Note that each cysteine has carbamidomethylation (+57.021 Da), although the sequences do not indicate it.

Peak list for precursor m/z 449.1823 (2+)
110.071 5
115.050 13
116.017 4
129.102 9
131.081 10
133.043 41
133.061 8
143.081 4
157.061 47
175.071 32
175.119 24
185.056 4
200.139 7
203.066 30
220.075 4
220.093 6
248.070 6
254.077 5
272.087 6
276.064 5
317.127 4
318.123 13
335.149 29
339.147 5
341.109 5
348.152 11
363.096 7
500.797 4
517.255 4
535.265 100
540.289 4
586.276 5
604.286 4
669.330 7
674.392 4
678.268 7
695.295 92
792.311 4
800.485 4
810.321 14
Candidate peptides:
#1 SDCSLCR | confident
Monoisotopic mass: 896.3480 Da
Precursor mass error: +2.2 ppm
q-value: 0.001
Source protein: Plexin-B2 (PLXNB2, O15031)
Taxon: Homo sapiens
Peaks accounted for: 133.043 = immonium C(cam), 175.071 = a(2), 175.119 = y(1), 185.056 = b(2)-H2O, 203.066 = b(2), 220.075 = int. CS-CO, 248.070 = int. CS, 276.064 = int. DC, 318.123 = y(2)-NH3, 335.149 = y(2), 339.147 = y(5)-H2O++, 348.152 = y(5)++, 363.096 = b(3), 517.255 = y(4)-H2O, 535.265 = y(4), 678.268 = y(5)-NH3, 695.295 = y(5), 792.311 = y(6)-H2O, 810.321 = y(6)

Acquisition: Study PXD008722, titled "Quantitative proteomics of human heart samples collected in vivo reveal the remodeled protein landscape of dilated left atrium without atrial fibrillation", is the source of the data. The sample was prepared from Homo sapiens. Sample details: material: right atrium biopsy; clinical group: mitral valve regurgitation; fraction: 6. Digestion was done with trypsin. Instrument and fragmentation method: Q Exactive, HCD.